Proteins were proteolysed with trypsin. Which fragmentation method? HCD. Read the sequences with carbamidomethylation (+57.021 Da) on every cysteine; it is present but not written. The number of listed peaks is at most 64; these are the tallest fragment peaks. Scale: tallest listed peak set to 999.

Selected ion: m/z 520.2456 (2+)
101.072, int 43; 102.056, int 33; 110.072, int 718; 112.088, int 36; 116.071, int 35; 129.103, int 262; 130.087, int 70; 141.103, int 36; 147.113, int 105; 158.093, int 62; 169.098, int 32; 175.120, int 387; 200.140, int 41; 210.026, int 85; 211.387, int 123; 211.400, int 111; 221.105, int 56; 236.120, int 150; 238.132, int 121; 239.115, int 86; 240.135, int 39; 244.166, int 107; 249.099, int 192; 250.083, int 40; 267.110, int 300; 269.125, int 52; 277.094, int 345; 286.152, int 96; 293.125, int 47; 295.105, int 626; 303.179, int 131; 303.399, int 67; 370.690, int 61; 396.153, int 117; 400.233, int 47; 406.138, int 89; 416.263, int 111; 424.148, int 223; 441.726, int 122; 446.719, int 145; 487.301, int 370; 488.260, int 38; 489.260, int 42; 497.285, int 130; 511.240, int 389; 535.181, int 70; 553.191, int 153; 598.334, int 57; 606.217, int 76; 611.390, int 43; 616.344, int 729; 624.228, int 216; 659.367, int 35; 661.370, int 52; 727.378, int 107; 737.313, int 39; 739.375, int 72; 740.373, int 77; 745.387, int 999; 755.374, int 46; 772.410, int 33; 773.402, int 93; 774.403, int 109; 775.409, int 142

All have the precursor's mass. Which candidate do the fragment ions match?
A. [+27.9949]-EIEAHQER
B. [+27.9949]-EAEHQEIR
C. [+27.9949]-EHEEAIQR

Option C: [+27.9949]-EHEEAIQR.

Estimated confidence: probable, 90%
Ions assigned: 101.072: imm Q | 102.056: imm E | 110.072: imm H | 112.088: imm R-NH3 | 158.093: y1-NH3 | 175.120: y1 | 267.110: a2 | 286.152: y2-NH3 | 295.105: b2 | 303.179: y2 | 396.153: a3 | 406.138: b3-H2O | 416.263: y3 | 424.148: b3 | 441.726: y7²⁺ | 487.301: y4 | 511.240: p-H2O²⁺ | 535.181: b4-H2O | 553.191: b4 | 598.334: y5-H2O | 606.217: b5-H2O | 616.344: y5 | 624.228: b5 | 727.378: y6-H2O | 737.313: b6 | 745.387: y6